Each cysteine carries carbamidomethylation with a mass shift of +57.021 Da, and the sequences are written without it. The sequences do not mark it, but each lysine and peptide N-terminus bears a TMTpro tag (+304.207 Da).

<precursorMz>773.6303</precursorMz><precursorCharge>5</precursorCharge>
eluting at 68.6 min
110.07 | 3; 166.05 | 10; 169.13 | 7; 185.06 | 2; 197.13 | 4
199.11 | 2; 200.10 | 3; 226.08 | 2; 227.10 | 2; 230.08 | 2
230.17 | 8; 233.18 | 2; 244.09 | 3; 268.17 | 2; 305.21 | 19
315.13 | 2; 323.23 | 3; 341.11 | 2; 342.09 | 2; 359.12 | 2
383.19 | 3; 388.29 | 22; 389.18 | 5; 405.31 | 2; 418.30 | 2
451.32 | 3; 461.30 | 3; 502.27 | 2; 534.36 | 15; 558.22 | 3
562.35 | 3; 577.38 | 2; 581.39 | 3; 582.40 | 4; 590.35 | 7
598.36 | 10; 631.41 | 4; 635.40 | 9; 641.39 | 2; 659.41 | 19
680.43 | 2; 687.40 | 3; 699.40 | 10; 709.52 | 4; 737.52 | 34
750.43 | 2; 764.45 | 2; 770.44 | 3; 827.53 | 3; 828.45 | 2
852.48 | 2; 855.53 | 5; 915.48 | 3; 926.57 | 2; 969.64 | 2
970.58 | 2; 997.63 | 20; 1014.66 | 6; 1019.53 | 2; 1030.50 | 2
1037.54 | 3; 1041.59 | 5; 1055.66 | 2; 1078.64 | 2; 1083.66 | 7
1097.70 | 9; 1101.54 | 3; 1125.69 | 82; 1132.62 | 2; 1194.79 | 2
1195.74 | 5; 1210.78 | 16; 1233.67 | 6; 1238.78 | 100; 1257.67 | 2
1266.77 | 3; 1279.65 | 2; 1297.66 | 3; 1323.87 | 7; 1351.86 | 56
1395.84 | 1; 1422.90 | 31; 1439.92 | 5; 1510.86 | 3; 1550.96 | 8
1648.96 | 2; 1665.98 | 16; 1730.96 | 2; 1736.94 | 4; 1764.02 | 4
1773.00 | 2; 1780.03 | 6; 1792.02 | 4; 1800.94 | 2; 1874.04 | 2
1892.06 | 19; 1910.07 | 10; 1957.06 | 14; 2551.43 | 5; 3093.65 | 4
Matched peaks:
| m/z | ion |
|---|---|
| 1238.78 | b5 |
| 1125.69 | b4 |
| 1351.86 | b6 |
| 737.52 | b1 |
| 1422.90 | b7 |
| 997.63 | b3 |
| 659.41 | int(PEK) |
| 305.21 | intact tag |
| 1892.06 | y12-CH4SO |
| 1665.98 | b9 |
| 1210.78 | a5 |
| 534.36 | y2-CH4SO |
| 166.05 | y1 |
| 598.36 | y2 |
| 699.40 | y3 |
| 1097.70 | a4 |
| 635.40 | y3-CH4SO |
| 1550.96 | b8 |
| 1323.87 | a6 |
| 169.13 | int(PV-CO) |
| 1780.03 | b10 |
| 1233.67 | y9-CH4SO |
| 855.53 | int(PEKPV) |
| 389.18 | int(PYQ) |
| 709.52 | a1 |
| 197.13 | int(PV) |
| 915.48 | y5 |
| 244.09 | int(QD) |
| 383.19 | int(PVAD) |
| 1037.54 | y7-CH4SO |
| 1297.66 | y9 |
| 200.10 | int(AQ) |
| 562.35 | int(EK) |
| 1101.54 | y7 |
| 315.13 | int(AQD) |
| 227.10 | int(EP) |
| 502.27 | int(PYQL) |
| 268.17 | int(PVA) |
| 359.12 | int(DNE) |
| 641.39 | int(PEK-H2O) |
| 341.11 | int(DNE-H2O) |
| 199.11 | int(EP-CO) |
| 1030.50 | y6 |
| 1648.96 | b9-NH3 |
| 969.64 | a3 |
| 764.45 | y4-CH4SO |
| 926.57 | int(PEKPVA) |
| 828.45 | y4 |
| 230.08 | int(DN) |
| 1279.65 | y9-H2O |
| 750.43 | int(SETK) |
Top hit: KPYQLIAQDNEPEKPVADSETKM[Oxidation] (confidence 99%)
PTMs: oxidation on M23 | Calculated monoisotopic mass: 3863.1133 Da | Error: +0.5 ppm | Intensity explained: 76% | Bonds covered: 17 of 22 | Species: Rattus norvegicus | Neutral mass: 3863.115 Da | Order taken from the database: P2-Y3, E11-K14, P15-V16

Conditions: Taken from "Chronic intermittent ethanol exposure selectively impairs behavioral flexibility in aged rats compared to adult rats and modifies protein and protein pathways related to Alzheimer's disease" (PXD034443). The specimen is from Rattus norvegicus. The sample: material: hippocampus; time: young adult (8 weeks old at start); tmt mix: ethanol gavage and water gavage rats; fraction: 5. Proteolysis: trypsin. Spectrometer: Q Exactive HF.